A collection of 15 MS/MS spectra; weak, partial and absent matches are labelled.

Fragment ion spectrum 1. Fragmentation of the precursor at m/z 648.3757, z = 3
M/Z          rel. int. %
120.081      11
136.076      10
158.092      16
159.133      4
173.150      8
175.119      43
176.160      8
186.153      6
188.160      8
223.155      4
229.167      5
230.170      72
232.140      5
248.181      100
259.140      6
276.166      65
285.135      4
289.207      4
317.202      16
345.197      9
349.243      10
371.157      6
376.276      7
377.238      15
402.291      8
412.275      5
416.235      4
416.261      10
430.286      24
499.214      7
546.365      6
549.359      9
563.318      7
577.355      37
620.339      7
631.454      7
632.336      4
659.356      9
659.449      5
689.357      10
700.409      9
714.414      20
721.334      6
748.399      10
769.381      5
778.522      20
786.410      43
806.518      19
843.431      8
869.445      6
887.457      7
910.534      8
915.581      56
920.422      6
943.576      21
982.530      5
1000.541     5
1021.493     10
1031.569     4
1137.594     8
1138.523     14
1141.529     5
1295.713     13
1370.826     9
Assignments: y(1) +R 175.119, y(3) +QL 416.261, y(5) +RQ 700.409, b(4) 714.414, y(1)-NH3 158.092, intact tag 230.170
Candidates:
1. [TMT6plex]-LEELTVSELRQQLR: fairly confident, 90%
Modifications: a TMT 6/10/11-plex tag on the N-terminus
Chemical formula: C81[13C]4H148N23[15N]O27
Theoretical neutral mass: 1942.1050 Da
Mass error: +0.1 ppm
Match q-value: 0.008
Measured neutral mass: 1942.105 Da

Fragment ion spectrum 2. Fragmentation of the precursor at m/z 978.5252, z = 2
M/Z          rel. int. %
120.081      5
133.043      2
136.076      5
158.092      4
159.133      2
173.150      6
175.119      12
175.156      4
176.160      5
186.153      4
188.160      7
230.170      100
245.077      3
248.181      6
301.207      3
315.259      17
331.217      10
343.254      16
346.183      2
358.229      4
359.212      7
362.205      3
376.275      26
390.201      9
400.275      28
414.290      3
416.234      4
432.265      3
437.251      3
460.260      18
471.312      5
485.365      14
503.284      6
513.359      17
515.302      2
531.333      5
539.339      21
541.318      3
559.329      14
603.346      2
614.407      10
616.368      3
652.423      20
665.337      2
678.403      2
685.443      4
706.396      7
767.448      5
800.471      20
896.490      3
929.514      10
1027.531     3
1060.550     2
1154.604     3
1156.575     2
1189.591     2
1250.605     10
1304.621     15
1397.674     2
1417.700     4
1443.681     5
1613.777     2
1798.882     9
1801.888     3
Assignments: y(1) +K[TMT6plex] 376.275, y(2) +Y 539.339, y(3) +I 652.423, y(7) 1156.575, y(10) +TAD 1443.681, y(12) +GI 1613.777, b(1) +[TMT6plex]-L 343.254, b(2) +G 400.275, b(3) +I 513.359, b(4) +T 614.407, b(5) +A 685.443, b(6) +D 800.471, b(10) 1304.621, b(11) +I 1417.700, a(1) 315.259, a(3) 485.365, imm(Y) 136.076, intact tag 230.170
Candidates:
1. [TMT6plex]-LGITADDMEEIYK[TMT6plex]: confident, 99%
Modifications: a TMT 6/10/11-plex tag on the N-terminus and a TMT 6/10/11-plex tag on K13
Chemical formula: C81[13C]8H144N16[15N]2O28S
Theoretical neutral mass: 1955.0327 Da
Mass error: +1.6 ppm
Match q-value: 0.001
Measured neutral mass: 1955.036 Da

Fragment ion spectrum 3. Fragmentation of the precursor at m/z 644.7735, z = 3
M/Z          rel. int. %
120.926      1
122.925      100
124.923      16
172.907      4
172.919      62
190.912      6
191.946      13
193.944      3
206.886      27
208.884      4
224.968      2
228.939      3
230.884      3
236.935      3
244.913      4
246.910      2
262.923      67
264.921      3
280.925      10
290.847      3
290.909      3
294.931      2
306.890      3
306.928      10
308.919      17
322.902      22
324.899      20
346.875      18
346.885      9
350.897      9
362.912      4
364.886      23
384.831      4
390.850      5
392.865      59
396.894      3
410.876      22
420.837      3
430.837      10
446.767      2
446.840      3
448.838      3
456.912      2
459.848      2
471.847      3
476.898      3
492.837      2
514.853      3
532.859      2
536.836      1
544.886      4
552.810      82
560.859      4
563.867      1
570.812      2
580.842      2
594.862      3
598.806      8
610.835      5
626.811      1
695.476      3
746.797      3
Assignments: y(5)²⁺ 544.886
Candidates:
1. [TMT6plex]-GK[TMT6plex]SLK[TMT6plex]LLEK[TMT6plex]: tentative, 60%
Measured neutral mass: 1931.299 Da

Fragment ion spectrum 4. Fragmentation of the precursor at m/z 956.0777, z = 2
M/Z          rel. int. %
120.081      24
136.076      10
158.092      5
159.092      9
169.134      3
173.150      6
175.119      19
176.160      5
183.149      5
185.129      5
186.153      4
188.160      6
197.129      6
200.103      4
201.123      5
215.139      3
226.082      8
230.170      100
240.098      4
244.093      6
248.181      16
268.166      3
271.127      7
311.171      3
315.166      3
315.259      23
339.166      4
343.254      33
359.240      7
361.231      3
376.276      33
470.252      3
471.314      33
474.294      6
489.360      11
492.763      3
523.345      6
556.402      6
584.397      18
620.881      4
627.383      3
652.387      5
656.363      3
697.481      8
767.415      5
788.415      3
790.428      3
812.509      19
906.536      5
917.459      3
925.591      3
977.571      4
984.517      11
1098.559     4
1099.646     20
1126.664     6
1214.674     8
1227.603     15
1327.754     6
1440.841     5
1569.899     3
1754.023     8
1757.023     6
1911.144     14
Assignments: y(1) +R 175.119, y(3) +AI 359.240, y(10) 1099.646, y(11) +D 1214.674, y(12) +I 1327.754, y(13) +L 1440.841, b(1) +[TMT6plex]-I 343.254, b(2) +Q 471.314, b(3) +L 584.397, b(4) +I 697.481, b(5) +D 812.509, b(6) +I 925.591, b(8) +SN 1126.664, y(1)-NH3 158.092, a(1) 315.259, a(3) 556.402, parent 1911.144, ISN internal 315.166, intact tag 230.170
Candidates:
1. [TMT6plex]-IQLIDISNILAEAIR: confident, 99%
Modifications: a TMT 6/10/11-plex tag on the N-terminus
Chemical formula: C83[13C]4H152N21[15N]O25
Theoretical neutral mass: 1910.1404 Da
Mass error: +0.3 ppm
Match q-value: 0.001
Measured neutral mass: 1910.141 Da

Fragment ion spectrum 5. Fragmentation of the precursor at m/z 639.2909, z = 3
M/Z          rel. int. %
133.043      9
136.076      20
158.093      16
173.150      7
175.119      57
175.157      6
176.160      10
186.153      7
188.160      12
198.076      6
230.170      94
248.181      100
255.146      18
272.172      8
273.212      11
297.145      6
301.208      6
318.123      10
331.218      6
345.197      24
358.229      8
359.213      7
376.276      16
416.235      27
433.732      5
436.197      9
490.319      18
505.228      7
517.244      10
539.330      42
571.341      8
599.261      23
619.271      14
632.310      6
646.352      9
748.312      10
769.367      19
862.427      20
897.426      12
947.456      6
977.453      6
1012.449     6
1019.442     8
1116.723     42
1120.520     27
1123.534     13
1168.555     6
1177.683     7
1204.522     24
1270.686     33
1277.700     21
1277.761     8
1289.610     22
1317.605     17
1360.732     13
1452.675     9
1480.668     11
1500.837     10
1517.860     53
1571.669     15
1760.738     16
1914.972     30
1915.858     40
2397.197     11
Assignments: y(1) +R 175.119, y(3) +TC[Carbamidomethyl] 436.197, y(4) +Y 599.261, y(6) +GI 769.367, y(7) +Q 897.426, y(8) +D 1012.449, y(9) +R 1168.555, y(12) +C[Carbamidomethyl]NE 1571.669, b(1) +[TMT6plex]-D 345.197, b(2) +C[Carbamidomethyl] 505.228, b(3) +N 619.271, b(4) +E 748.312, b(6) +RD 1019.442, b(8) +QG 1204.522, b(9) +I 1317.605, b(10) +Y 1480.668, y(1)-NH3 158.093, y(2)-NH3 318.123, a(9) 1289.610, a(10) 1452.675, parent 1915.858, imm(C(cam)) 133.043, imm(Y) 136.076, intact tag 230.170
Candidates:
1. [TMT6plex]-DC[Carbamidomethyl]NERDQGIYTC[Carbamidomethyl]R: confident, 99%
Modifications: a TMT 6/10/11-plex tag on the N-terminus, carbamidomethylation on C2 and carbamidomethylation on C12
Chemical formula: C73[13C]4H123N24[15N]O28S2
Theoretical neutral mass: 1914.8515 Da
Mass error: -0.3 ppm
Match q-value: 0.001
Measured neutral mass: 1914.851 Da

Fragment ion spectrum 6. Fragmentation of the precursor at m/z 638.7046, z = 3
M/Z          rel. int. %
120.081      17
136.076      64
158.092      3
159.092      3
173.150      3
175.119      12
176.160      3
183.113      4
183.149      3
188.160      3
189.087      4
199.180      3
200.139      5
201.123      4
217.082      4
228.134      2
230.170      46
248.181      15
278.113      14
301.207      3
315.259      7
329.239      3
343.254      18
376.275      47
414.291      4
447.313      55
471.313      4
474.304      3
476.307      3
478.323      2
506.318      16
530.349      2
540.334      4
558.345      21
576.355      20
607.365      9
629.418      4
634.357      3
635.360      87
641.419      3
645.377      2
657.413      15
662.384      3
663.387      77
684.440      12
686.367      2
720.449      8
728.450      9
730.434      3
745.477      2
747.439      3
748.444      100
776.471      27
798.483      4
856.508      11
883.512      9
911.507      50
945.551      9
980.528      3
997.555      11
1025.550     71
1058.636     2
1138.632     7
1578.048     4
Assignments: y(1) +K[TMT6plex] 376.275, y(2) +A 447.313, y(4) +TD 663.387, y(5) +I 776.471, b(1) +[TMT6plex]-L 343.254, b(2) +Y 506.318, b(3) +E 635.360, b(4) +L 748.444, b(5) +Y 911.507, b(6) +N 1025.550, b(7) +I 1138.632, y(4)-H2O 645.377, b(4)-H2O 730.434, a(1) 315.259, a(2) 478.323, a(3) 607.365, a(4) 720.449, a(5) 883.512, a(6) 997.555, TD-CO internal 189.087, NI-CO internal 200.139, TD internal 217.082, NI internal 228.134, YN internal 278.113, imm(Y) 136.076, intact tag 230.170
Candidates:
1. [TMT6plex]-LYELYNIITDAK[TMT6plex]: confident, 99%
Modifications: a TMT 6/10/11-plex tag on the N-terminus and a TMT 6/10/11-plex tag on K12
Chemical formula: C84[13C]8H146N16[15N]2O25
Theoretical neutral mass: 1913.0916 Da
Mass error: +0.2 ppm
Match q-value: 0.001
Measured neutral mass: 1913.092 Da

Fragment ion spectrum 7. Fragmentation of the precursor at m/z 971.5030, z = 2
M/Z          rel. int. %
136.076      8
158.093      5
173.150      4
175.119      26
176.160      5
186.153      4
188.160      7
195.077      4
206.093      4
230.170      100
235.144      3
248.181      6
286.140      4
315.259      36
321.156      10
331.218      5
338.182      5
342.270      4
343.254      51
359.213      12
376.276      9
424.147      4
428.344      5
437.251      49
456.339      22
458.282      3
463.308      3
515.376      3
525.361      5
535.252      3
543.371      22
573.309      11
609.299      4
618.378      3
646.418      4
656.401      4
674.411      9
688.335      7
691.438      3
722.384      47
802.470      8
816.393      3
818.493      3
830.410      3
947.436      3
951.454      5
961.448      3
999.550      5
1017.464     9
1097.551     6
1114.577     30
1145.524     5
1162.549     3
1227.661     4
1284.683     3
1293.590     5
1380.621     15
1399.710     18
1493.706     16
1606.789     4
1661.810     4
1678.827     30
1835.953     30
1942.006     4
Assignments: y(1) +K[TMT6plex] 376.276, y(3) +QN 618.378, b(1) +[TMT6plex]-E 359.213, b(2) +V 458.282, b(3) +D 573.309, b(4) +D 688.335, b(5) +Q 816.393, b(6) +M 947.436, a(1) 331.218, parent 1942.006, imm(Y) 136.076, intact tag 230.170
Candidates:
1. [TMT6plex]-EVDDQMYTIQNK[TMT6plex]: fairly confident, 90%
2. [TMT6plex]-EVDEQMYNIQSK[TMT6plex]: doubtful, 5%
Modifications: a TMT 6/10/11-plex tag on the N-terminus and a TMT 6/10/11-plex tag on K12
Chemical formula: C78[13C]8H138N18[15N]2O28S
Theoretical neutral mass: 1940.9919 Da
Mass error: -0.2 ppm
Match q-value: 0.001
Measured neutral mass: 1940.991 Da

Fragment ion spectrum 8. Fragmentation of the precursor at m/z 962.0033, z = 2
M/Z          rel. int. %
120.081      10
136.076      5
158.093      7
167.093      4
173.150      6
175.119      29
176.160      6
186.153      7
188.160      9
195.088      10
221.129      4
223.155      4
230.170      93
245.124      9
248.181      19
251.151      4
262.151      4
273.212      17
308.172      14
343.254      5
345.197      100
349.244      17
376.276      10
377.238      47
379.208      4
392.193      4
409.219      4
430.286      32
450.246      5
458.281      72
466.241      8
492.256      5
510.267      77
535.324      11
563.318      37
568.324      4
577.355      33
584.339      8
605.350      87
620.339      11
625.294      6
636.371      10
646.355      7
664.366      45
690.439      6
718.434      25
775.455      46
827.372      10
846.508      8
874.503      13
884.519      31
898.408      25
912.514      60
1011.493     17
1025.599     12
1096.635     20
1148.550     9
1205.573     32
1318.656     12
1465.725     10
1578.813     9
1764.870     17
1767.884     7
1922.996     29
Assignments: y(1) +R 175.119, y(7) 827.372, y(8) +A 898.408, y(9) +I 1011.493, y(10) +H 1148.550, y(11) +G 1205.573, y(12) +I 1318.656, y(13) +F 1465.725, y(14) +L 1578.813, b(1) +[TMT6plex]-D 345.197, b(2) +L 458.281, b(3) +F 605.350, b(4) +I 718.434, b(5) +G 775.455, b(6) +H 912.514, b(7) +I 1025.599, b(8) +A 1096.635, b(9)²⁺ +A 584.339, y(1)-NH3 158.093, a(2) 430.286, a(3) 577.355, a(4) 690.439, a(6) 884.519, parent 1922.996, GH-CO internal 167.093, GH internal 195.088, HI-CO internal 223.155, HI internal 251.151, IGH internal 308.172, GHIA internal 379.208, imm(F) 120.081, intact tag 230.170
Candidates:
1. [TMT6plex]-DLFIGHIAAM[Oxidation]DTFAR: confident, 99%
Modifications: a TMT 6/10/11-plex tag on the N-terminus and oxidation on M10
Chemical formula: C84[13C]4H136N21[15N]O24S
Theoretical neutral mass: 1921.9923 Da
Mass error: -0.1 ppm
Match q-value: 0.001
Measured neutral mass: 1921.992 Da

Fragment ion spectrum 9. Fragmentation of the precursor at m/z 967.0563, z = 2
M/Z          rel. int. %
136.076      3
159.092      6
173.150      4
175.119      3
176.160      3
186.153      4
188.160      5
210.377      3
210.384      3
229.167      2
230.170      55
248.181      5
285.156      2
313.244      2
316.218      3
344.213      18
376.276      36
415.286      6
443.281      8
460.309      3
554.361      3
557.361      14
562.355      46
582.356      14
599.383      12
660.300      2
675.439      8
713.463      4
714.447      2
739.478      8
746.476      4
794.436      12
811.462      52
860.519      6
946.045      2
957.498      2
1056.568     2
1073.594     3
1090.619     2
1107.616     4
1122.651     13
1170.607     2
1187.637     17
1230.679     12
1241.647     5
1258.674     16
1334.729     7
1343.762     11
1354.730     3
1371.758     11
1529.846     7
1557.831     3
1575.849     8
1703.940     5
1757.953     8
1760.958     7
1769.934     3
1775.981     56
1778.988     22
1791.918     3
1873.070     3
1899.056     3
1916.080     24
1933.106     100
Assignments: y(1) +K[TMT6plex] 376.276, y(2) +W 562.355, y(3) +I 675.439, y(4) +A 746.476, y(5) +N 860.519, y(7) +YV 1122.651, y(9) +PD 1334.729, b(1) +[TMT6plex]-N 344.213, b(2) +V 443.281, b(3) +R 599.383, b(5) +PD 811.462, b(7) +YV 1073.594, b(8) +N 1187.637, b(9) +A 1258.674, b(10) +I 1371.758, b(11) +W 1557.831, b(3)-NH3 582.356, b(5)-NH3 794.436, b(6)-NH3 957.498, b(7)-NH3 1056.568, b(8)-NH3 1170.607, b(9)-NH3 1241.647, b(10)-NH3 1354.730, a(1) 316.218, a(2) 415.286, a(9) 1230.679, a(10) 1343.762, a(11) 1529.846, parent 1933.106, VNA internal 285.156, PDYVNA internal 660.300, imm(Y) 136.076, imm(W) 159.092, intact tag 230.170
Candidates:
1. [TMT6plex]-NVRPDYVNAIWK[TMT6plex]: confident, 99%
Modifications: a TMT 6/10/11-plex tag on the N-terminus and a TMT 6/10/11-plex tag on K12
Chemical formula: C84[13C]8H143N21[15N]2O22
Theoretical neutral mass: 1932.0987 Da
Mass error: -0.3 ppm
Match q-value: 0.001
Measured neutral mass: 1932.098 Da

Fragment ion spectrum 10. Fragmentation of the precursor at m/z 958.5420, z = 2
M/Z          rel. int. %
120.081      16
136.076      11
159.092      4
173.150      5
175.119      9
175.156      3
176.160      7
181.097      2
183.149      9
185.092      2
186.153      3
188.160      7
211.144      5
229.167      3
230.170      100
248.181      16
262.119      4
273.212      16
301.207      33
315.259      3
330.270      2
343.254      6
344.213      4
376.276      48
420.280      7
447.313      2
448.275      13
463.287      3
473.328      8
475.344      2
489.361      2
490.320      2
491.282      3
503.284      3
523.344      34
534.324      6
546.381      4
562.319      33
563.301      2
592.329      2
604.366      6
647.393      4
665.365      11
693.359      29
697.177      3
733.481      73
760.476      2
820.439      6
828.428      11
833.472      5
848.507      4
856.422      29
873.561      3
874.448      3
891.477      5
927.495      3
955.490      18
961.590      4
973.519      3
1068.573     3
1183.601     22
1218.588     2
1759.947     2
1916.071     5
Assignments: y(1) +K[TMT6plex] 376.276, y(2) +F 523.344, y(4) +PI 733.481, y(5) +D 848.507, y(6) +L 961.590, b(1) +[TMT6plex]-A 301.207, b(2) +F 448.275, b(3) +N 562.319, b(4) +M 693.359, b(5) +Y 856.422, b(6) +V 955.490, b(7) +L 1068.573, b(8) +D 1183.601, a(1) 273.212, a(2) 420.280, a(3) 534.324, a(4) 665.365, a(5) 828.428, a(6) 927.495, parent 1916.071, PI-CO internal 183.149, PI internal 211.144, FN internal 262.119, imm(F) 120.081, imm(Y) 136.076, intact tag 230.170
Candidates:
1. [TMT6plex]-AFNMYVLDPIFK[TMT6plex]: confident, 99%
Modifications: a TMT 6/10/11-plex tag on the N-terminus and a TMT 6/10/11-plex tag on K12
Chemical formula: C87[13C]8H144N16[15N]2O21S
Theoretical neutral mass: 1915.0683 Da
Mass error: +0.6 ppm
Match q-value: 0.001
Measured neutral mass: 1915.069 Da

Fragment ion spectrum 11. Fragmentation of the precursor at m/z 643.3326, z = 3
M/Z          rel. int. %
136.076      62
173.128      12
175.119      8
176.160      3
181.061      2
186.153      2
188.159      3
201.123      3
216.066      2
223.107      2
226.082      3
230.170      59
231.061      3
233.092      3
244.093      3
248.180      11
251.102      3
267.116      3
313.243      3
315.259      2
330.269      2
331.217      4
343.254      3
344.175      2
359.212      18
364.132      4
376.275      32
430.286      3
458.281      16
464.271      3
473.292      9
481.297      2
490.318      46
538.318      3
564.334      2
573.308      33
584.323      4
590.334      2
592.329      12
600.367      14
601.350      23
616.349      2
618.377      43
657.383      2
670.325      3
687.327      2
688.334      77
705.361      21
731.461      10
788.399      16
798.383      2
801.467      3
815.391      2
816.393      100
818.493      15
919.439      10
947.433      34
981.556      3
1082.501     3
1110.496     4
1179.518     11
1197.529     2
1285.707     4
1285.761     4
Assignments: y(1) +K[TMT6plex] 376.275, y(2) +N 490.318, y(3) +Q 618.377, y(4) +I 731.461, y(5) +S 818.493, y(6) +Y 981.556, b(1) +[TMT6plex]-E 359.212, b(2) +V 458.281, b(3) +D 573.308, b(4) +D 688.334, b(5) +Q 816.393, b(6) +M 947.433, b(7) +Y 1110.496, b(8) +S 1197.529, y(2)-NH3 473.292, y(3)-H2O 600.367, y(3)-NH3 601.350, y(5)-NH3 801.467, b(4)-H2O 670.325, b(5)-H2O 798.383, b(8)-H2O 1179.518, a(1) 331.217, a(2) 430.286, a(5) 788.399, a(6) 919.439, a(7) 1082.501, SI-CO internal 173.128, SI internal 201.123, YS-CO internal 223.107, DD internal 231.061, YS-H2O internal 233.092, DQ internal 244.093, YS internal 251.102, imm(Y) 136.076, intact tag 230.170
Candidates:
1. [TMT6plex]-EVDDQMYSIQNK[TMT6plex]: confident, 99%
Modifications: a TMT 6/10/11-plex tag on the N-terminus and a TMT 6/10/11-plex tag on K12
Chemical formula: C77[13C]8H136N18[15N]2O28S
Theoretical neutral mass: 1926.9763 Da
Mass error: -0.2 ppm
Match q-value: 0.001
Measured neutral mass: 1926.976 Da

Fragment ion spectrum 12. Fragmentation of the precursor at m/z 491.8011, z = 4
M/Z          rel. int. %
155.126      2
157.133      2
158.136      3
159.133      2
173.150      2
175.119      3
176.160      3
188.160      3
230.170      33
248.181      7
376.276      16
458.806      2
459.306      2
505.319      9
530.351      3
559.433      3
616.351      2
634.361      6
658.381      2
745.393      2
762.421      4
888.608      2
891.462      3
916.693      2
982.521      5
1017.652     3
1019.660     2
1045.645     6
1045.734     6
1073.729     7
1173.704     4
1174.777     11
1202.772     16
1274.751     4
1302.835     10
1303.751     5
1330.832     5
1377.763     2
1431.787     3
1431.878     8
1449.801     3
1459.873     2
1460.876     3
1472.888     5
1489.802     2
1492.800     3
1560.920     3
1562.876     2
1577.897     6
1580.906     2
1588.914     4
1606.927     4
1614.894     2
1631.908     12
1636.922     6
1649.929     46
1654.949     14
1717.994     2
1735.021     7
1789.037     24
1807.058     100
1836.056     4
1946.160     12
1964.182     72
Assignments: y(1) +K[TMT6plex] 376.276, y(2) +E 505.319, y(3) +E 634.361, y(4) +Q 762.421, y(5) +E 891.462, y(7) +EK[TMT6plex] 1377.763, b(3) +[TMT6plex]-K[TMT6plex]EK[TMT6plex] 1073.729, b(4) +E 1202.772, b(5) +Q 1330.832, b(6) +E 1459.873, b(7) +E 1588.914, y(3)-H2O 616.351, y(4)-NH3 745.393, a(1) 559.433, a(3) 1045.734, a(4) 1174.777, a(5) 1302.835, a(6) 1431.878, a(7) 1560.920, parent 1964.182, intact tag 230.170, b(6) M+1 1460.876
Candidates:
1. [TMT6plex]-K[TMT6plex]EK[TMT6plex]EQEEK[TMT6plex]: confident, 99%
Modifications: a TMT 6/10/11-plex tag on the N-terminus, a TMT 6/10/11-plex tag on K1, a TMT 6/10/11-plex tag on K3 and a TMT 6/10/11-plex tag on K8
Chemical formula: C75[13C]16H154N16[15N]4O26
Theoretical neutral mass: 1963.1761 Da
Mass error: -0.4 ppm
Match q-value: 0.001
Measured neutral mass: 1963.175 Da

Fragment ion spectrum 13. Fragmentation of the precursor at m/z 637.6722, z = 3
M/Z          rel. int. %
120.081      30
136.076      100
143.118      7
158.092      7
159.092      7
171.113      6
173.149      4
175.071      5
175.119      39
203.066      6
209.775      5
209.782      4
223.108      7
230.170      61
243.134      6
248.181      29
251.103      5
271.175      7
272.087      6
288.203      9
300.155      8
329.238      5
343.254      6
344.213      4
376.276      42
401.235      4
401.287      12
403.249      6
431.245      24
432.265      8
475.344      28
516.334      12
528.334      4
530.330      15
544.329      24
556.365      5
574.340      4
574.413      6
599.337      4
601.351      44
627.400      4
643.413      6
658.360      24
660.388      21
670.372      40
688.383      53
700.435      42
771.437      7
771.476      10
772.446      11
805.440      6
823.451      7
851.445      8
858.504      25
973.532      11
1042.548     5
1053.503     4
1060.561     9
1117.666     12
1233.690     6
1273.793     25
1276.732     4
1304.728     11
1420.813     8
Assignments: y(1) +R 175.119, y(2) +I 288.203, y(3) +I 401.287, y(4) +E 530.330, y(5) +I 643.413, y(6) +G 700.435, y(7) +A 771.476, y(8) +S 858.504, y(9) +D 973.532, y(10) +S 1060.561, b(2) +[TMT6plex]-GG 344.213, b(3) +S 431.245, b(4) +L 544.329, b(5) +G 601.351, b(6) +S 688.383, b(7) +Y 851.445, b(9) +SD 1053.503, y(1)-NH3 158.092, y(2)-NH3 271.175, y(10)-H2O 1042.548, b(6)-H2O 670.372, a(3) 403.249, a(4) 516.334, a(6) 660.388, a(7) 823.451, LG-CO internal 143.118, LG internal 171.113, SD-CO internal 175.071, SD internal 203.066, SY-CO internal 223.108, IE internal 243.134, SY internal 251.103, GIE internal 300.155, imm(Y) 136.076, intact tag 230.170
Candidates:
1. [TMT6plex]-GGSLGSYSDSAGIEIIR: confident, 99%
Modifications: a TMT 6/10/11-plex tag on the N-terminus
Chemical formula: C79[13C]4H136N21[15N]O29
Theoretical neutral mass: 1909.9948 Da
Mass error: -0.0 ppm
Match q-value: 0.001
Measured neutral mass: 1909.995 Da

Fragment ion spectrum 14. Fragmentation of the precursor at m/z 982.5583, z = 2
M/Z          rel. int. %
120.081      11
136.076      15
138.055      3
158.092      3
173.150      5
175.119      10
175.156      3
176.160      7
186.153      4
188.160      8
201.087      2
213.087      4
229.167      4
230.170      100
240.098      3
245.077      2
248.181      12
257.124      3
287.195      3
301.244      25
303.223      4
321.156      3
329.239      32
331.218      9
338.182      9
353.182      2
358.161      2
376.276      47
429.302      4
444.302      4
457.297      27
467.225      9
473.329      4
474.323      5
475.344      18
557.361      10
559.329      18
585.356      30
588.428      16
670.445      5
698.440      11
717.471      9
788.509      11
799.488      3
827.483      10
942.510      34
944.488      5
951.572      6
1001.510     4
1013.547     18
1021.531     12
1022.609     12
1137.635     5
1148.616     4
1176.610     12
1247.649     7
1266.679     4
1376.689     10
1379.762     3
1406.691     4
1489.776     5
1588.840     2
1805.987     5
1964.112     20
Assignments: y(1) +K[TMT6plex] 376.276, y(2) +V 475.344, y(3) +L 588.428, y(4) +E 717.471, y(5) +A 788.509, y(6) +Y 951.572, y(7) +A 1022.609, y(8) +D 1137.635, y(9) +E 1266.679, y(10) +L 1379.762, b(1) +[TMT6plex]-V 329.239, b(2) +Q 457.297, b(3) +Q 585.356, b(4) +L 698.440, b(5) +E 827.483, b(6) +D 942.510, b(7) +A 1013.547, b(8) +Y 1176.610, b(9) +A 1247.649, b(10) +E 1376.689, b(11) +L 1489.776, b(12) +V 1588.840, a(1) 301.244, a(2) 429.302, a(3) 557.361, a(4) 670.445, a(5) 799.488, a(8) 1148.616, parent 1964.112, AE internal 201.087, ED internal 245.077, QQ internal 257.124, LED internal 358.161, imm(Y) 136.076, intact tag 230.170
Candidates:
1. [TMT6plex]-VQQLEDAYAELVK[TMT6plex]: confident, 99%
Modifications: a TMT 6/10/11-plex tag on the N-terminus and a TMT 6/10/11-plex tag on K13
Chemical formula: C83[13C]8H148N18[15N]2O27
Theoretical neutral mass: 1963.1032 Da
Mass error: -0.6 ppm
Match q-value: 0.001
Measured neutral mass: 1963.102 Da

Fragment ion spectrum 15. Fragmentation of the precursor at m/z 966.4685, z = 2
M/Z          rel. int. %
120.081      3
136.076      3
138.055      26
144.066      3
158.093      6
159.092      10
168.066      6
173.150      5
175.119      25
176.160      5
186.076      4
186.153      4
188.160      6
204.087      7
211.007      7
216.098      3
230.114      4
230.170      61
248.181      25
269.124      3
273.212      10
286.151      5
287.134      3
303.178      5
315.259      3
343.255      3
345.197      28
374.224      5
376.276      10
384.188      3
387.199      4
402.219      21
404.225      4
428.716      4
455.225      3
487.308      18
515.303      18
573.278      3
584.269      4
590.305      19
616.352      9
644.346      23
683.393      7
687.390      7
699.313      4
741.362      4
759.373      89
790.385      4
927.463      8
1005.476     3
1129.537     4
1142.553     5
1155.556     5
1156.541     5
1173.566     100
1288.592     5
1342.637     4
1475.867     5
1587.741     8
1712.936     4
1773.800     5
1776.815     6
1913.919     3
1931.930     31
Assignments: y(1) +R 175.119, y(2) +Q 303.178, y(3) +T 404.225, y(4) +W 590.305, y(6) +AE 790.385, y(8) +SQ 1005.476, y(10) +PA 1173.566, y(11) +D 1288.592, y(14) +GLE 1587.741, b(1) +[TMT6plex]-D 345.197, b(2) +G 402.219, b(3) +L 515.303, b(4) +E 644.346, b(5) +D 759.373, b(7) +PA 927.463, b(9) +SQ 1142.553, b(11) +AE 1342.637, y(1)-NH3 158.093, y(2)-NH3 286.151, y(3)-NH3 387.199, y(4)-NH3 573.278, y(10)-H2O 1155.556, y(10)-NH3 1156.541, b(5)-H2O 741.362, a(2) 374.224, a(3) 487.308, a(4) 616.352, parent 1931.930, SQ internal 216.098, TQ internal 230.114, ASQ-H2O internal 269.124, ASQ internal 287.134, PASQ internal 384.188, PASQA internal 455.225, PASQAE internal 584.269, imm(W) 159.092, intact tag 230.170
Candidates:
1. [TMT6plex]-DGLEDPASQAEWTQR: confident, 99%
Modifications: a TMT 6/10/11-plex tag on the N-terminus
Chemical formula: C79[13C]4H127N22[15N]O30
Theoretical neutral mass: 1930.9224 Da
Mass error: +0.0 ppm
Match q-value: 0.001
Measured neutral mass: 1930.922 Da

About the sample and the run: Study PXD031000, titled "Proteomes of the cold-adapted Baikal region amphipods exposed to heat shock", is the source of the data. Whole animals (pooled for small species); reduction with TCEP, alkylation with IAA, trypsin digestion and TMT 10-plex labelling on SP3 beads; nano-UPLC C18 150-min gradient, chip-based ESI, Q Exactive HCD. Recorded for this sample: organism: Eulimnogammarus cyaneus; material: whole body; mixed conditions: heat shock (24.6 °C, 24 h), control 6 °C before and after exposition, pooled reference. Enzyme used for proteolysis: trypsin. Which instrument? Q Exactive. Where isotope peaks gave a fragment's charge, it was converted to its singly charged m/z.